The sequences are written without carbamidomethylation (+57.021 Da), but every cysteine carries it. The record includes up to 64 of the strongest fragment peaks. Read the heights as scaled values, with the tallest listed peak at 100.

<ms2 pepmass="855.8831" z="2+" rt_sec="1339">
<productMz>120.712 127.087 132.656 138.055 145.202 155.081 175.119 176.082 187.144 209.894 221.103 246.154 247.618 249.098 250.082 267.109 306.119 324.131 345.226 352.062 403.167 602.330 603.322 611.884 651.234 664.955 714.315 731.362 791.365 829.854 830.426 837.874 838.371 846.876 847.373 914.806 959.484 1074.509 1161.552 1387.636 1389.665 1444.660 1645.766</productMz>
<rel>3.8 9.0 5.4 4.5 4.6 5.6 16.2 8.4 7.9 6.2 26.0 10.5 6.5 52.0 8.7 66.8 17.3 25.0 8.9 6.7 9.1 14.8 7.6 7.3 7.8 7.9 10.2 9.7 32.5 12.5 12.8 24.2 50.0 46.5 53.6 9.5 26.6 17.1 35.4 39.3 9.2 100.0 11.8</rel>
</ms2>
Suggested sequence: EHGPESDEVEQEVAR
Est. probability: 0.99
Mods: none
Chemical formula: C69H107N21O30
Calculated monoisotopic mass: 1709.7493 Da
Share of listed intensity explained: 72%
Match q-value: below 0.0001
Neutral mass: 1709.752 Da
Order not shown by the fragments: P4-E5, Q11-E12
Explained peaks: 175.119: y1 | 246.154: y2 | 345.226: y3 | 602.330: y5 | 731.362: y6 | 830.426: y7 | 959.484: y8 | 1074.509: y9 | 1161.552: y10 | 1387.636: y12 | 1444.660: y13 | 791.365: y14^2 | 267.109: b2 | 324.131: b3 | 714.315: y13-NH3^2 | 249.098: b2-H2O | 306.119: b3-H2O | 403.167: b4-H2O | 846.876: p-H2O^2 | 847.373: p-NH3^2 | 127.087: int GP-CO | 155.081: int GP

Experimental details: The runs appear to be proteomic (1 µg total) injections of what may be sand samples, possibly extracted with acetic acid. They fall into two groups (e1 and e2) with three runs each. The protease used was trypsin. Peptide fragmentation: HCD.